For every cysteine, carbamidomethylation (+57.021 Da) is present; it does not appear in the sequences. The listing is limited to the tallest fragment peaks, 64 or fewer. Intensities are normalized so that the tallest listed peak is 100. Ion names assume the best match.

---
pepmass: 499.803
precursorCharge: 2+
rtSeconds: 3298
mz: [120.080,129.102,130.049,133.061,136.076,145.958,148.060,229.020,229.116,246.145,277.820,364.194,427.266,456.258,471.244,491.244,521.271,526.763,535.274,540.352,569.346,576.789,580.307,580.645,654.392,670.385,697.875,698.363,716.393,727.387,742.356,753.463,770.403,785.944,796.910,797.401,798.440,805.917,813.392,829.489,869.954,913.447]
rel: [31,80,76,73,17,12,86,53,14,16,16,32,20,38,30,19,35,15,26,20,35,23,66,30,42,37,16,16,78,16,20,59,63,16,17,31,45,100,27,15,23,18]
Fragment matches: 133.06: y1 | 246.15: y2 | 427.27: b4 | 540.35: b5 | 654.39: b6 | 753.46: b7 | 229.12: y2-NH3
Possible identities:
* KGQIINVLN | confident
Molecular formula: C44H79N13O13 | Share of listed intensity explained: 16% | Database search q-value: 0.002 | From protein: Intersectin-1 (ITSN1, Q15811) | Measured neutral mass: 997.591 Da | Stretches of unproven order: K1-I4

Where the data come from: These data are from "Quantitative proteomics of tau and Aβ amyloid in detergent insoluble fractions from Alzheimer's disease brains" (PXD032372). The sample was taken from Homo sapiens. Sample details: material: frontal cortex; clinical group: Alzheimer's disease. Proteins were proteolysed with Lys-N. Tandem mass spectra were obtained on Orbitrap Eclipse by means of HCD fragmentation.